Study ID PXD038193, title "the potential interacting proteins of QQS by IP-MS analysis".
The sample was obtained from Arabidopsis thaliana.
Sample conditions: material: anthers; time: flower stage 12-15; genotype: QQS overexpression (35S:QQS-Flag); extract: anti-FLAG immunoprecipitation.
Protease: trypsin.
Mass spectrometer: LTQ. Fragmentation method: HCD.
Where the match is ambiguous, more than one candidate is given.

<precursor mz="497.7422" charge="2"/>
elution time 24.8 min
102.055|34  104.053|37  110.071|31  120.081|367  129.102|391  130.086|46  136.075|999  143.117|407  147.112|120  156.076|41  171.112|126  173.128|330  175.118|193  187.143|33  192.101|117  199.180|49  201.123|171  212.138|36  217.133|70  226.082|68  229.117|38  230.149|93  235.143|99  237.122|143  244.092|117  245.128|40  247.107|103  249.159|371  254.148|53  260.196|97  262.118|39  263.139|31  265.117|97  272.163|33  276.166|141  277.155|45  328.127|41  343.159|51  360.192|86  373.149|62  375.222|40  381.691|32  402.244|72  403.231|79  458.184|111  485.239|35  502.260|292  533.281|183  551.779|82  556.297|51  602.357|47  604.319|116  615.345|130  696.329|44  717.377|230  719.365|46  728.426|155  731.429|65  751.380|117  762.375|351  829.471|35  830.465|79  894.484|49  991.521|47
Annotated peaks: {"y1": 175.118, "y3": 402.244, "y4": 533.281, "y5": 604.319, "y6": 751.380, "b2": 244.092, "b2-H2O": 226.082, "b3-H2O": 373.149, "a1": 102.055, "imm M": 104.053, "imm F": 120.081}
Candidate: ENFAMLNR [0.80]; alternatively other [0.20]
Precursor neutral mass: 993.470 Da